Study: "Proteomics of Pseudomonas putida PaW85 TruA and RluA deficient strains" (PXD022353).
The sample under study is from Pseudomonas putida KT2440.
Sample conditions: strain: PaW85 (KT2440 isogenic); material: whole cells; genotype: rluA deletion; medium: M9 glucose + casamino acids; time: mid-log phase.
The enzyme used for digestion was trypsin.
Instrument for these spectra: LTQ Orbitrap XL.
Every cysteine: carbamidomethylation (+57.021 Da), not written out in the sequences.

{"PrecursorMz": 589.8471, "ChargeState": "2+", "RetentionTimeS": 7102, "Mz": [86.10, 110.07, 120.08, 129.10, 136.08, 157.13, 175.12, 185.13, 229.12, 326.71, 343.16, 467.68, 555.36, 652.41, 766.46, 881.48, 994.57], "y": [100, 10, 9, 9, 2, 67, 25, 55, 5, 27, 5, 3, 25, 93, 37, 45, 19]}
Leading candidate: AIIDNPPAVIR
Probability: 50%
Other possibilities: AILDNPPAVIR, probability 50%
I/L variants: identical fragment masses.
Annotation for the leading candidate:
immonium L/I 86.10
a2 157.13
y1 175.12
b2 185.13
internal ID 229.12
y6^2+ 326.71
internal IDN 343.16
y5 555.36
y6 652.41
y7 766.46
y8 881.48
y9 994.57